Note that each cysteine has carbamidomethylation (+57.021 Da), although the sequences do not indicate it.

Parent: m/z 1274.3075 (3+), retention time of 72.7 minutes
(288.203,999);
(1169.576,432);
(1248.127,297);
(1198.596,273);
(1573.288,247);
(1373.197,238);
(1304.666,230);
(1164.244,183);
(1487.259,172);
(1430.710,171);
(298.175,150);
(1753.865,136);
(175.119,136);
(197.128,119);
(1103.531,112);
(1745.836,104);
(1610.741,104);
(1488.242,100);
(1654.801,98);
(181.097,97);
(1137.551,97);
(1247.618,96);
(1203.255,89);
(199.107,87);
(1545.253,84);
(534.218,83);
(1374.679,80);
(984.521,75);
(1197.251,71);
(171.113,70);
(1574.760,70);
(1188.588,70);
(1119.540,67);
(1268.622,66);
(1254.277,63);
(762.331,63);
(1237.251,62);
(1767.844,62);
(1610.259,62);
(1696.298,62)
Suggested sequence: LTTPTYGDLNHLVSATMSGVTTCLRFPGQLN(+0.98)ADLR [very low, 30%] / LTTPTYGDLNHLVSATMSGVTTCLRFPGQ(+0.98)LNADLR [very low, 25%]
These differ only in where the modification sits.
What each peak is for the first candidate: 288.20: y2+, 1248.13: y23++, 1198.60: y22++, 1373.20: y25++, 1304.67: y24++, 1487.26: b28-H2O++, 298.18: b3-H2O+, 175.12: y1+, 197.13: b2-H2O+, 181.10: internal-TP-H2O, 199.11: internal-TP, 534.22: internal-PTYGD, 984.52: y9+, 171.11: internal-TP-CO, 1119.54: y20++, 1268.62: p-NH3+++

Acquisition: This one is from Homo sapiens. The sample: clinical group: histologically normal; time: fetal; material: testis; extract: basic reversed-phase peptide fractionation; method: basic reversed-phase fractionation, LTQ Orbitrap Elite; fraction: 02. Proteolytic enzyme: trypsin. Note that fragmentation was by HCD.